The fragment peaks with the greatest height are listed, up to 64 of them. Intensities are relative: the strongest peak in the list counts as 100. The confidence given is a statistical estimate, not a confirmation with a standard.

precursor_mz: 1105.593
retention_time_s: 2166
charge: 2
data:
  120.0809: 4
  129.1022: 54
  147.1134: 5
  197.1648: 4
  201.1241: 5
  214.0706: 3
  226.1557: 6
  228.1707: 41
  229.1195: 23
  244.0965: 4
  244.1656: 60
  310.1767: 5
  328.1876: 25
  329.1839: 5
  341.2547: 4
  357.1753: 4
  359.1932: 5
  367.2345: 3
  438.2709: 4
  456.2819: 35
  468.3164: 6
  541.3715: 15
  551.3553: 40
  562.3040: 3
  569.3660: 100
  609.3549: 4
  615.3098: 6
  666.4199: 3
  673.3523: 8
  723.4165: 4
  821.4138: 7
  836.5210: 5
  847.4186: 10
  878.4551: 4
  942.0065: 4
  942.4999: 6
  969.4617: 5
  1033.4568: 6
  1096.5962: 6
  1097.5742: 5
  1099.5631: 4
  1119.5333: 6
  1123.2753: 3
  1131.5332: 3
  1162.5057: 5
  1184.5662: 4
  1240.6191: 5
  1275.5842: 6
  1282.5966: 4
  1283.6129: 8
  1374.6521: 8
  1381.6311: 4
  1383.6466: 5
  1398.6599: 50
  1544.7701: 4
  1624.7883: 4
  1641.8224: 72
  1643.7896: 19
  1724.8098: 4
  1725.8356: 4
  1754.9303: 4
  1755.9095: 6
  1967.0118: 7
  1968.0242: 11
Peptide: EVVKIPGIVLENMDTNVDPK
Confidence in the match: almost certain, 99%
Alternatives: none
Mods: none | Formula: C97H164N24O32S | Theoretical neutral mass: 2209.1664 Da | Bond coverage: 13 of 19 | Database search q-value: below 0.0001 | Source protein: Endothelin-converting enzyme 1 (Celly_1578, F0RA58) | Organism: Cellulophaga lytica
Assignments: 129.1022 -> y1-H2O, 147.1134 -> y1, 201.1241 -> a2, 226.1557 -> y2-H2O, 228.1707 -> internal-VK, 229.1195 -> b2, 244.1656 -> y2, 310.1767 -> b3-H2O, 328.1876 -> b3, 341.2547 -> internal-VKI, 357.1753 -> internal-LEN, 359.1932 -> y3, 367.2345 -> internal-PGIV, 438.2709 -> b4-H2O, 456.2819 -> b4, 541.3715 -> a5, 551.3553 -> b5-H2O, 569.3660 -> b5, 666.4199 -> b6, 673.3523 -> y6, 821.4138 -> y15 2+, 836.5210 -> b8, 942.0065 -> y17 2+, 942.4999 -> y17 2+ isotope, 1033.4568 -> y9, 1096.5962 -> p-H2O 2+, 1162.5057 -> y10, 1275.5842 -> y11, 1374.6521 -> y12, 1544.7701 -> y14, 1624.7883 -> y15-NH3, 1641.8224 -> y15, 1754.9303 -> y16, 1967.0118 -> b18, 1968.0242 -> b18 isotope

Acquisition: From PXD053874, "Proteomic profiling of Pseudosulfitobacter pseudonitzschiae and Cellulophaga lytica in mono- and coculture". The study's record names Cellulophaga lytica and Pseudosulfitobacter pseudonitzschiae. The sample: material: cells from agar colonies; medium: RMAR agar (1.2% agar). Enzymatic digestion was performed using trypsin. Instrument: Orbitrap Exploris 480, HCD.